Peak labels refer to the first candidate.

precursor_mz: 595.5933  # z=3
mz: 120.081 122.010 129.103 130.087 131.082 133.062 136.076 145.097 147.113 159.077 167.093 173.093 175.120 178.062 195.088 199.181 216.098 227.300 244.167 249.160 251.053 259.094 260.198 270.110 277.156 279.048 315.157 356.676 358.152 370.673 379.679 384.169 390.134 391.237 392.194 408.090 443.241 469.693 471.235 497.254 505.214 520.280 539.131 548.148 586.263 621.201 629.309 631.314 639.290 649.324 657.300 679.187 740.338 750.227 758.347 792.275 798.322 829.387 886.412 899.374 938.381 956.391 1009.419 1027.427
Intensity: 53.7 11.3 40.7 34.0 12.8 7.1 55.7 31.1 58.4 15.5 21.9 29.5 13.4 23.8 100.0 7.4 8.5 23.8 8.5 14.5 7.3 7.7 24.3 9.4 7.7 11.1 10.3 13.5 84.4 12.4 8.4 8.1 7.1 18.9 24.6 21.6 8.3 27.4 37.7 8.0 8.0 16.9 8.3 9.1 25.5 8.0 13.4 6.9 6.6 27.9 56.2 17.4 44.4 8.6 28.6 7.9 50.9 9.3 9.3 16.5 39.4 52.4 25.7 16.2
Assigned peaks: 129.103 y1-H2O, 130.087 y1-NH3, 131.082 internal GT-CO, 136.076 Imm-Y, 145.097 internal AT-CO, 147.113 y1, 159.077 internal GT, 167.093 a2, 173.093 internal AT, 195.088 b2, 249.160 internal YL-CO, 251.053 internal TC[Methylthio], 259.094 internal EE, 260.198 y2, 277.156 internal YL, 279.048 internal C[Methylthio]E, 358.152 b3, 370.673 b7-H2O 2+, 379.679 b7 2+, 390.134 internal EEM, 391.237 y3, 408.090 internal C[Methylthio]EE, 443.241 a4, 469.693 y8-H2O 2+, 471.235 b4, 505.214 y9-H2O 2+, 520.280 y4, 539.131 internal C[Methylthio]EEM, 586.263 b5, 629.309 a6, 631.314 y5-H2O, 639.290 b6-H2O, 649.324 y5, 657.300 b6, 740.338 b7-H2O, 758.347 b7, 798.322 y6, 829.387 b8, 886.412 b9, 899.374 y7, 938.381 y8-H2O, 956.391 y8, 1009.419 y9-H2O, 1027.427 y9
Peptide matches: {"GHYLN[Deamidated]ATAGTC[Methylthio]EEMIK": "toss-up, 50%", "GHYLN[Deamidated]ATAGTC[Methylthio]EEMLK": "toss-up, 50%"}
These differ only by I and L, which have the same mass.

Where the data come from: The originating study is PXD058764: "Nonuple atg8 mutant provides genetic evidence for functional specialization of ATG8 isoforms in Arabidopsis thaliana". The sample comes from Arabidopsis thaliana. Sample details: strain: Col-0; material: seedlings, 7-day-old; extract: streptavidin pull-down of biotinylated proteins, on-bead trypsin digest. Digestion was done with trypsin. Instrument used: Orbitrap Exploris 480. Fragmentation used: HCD.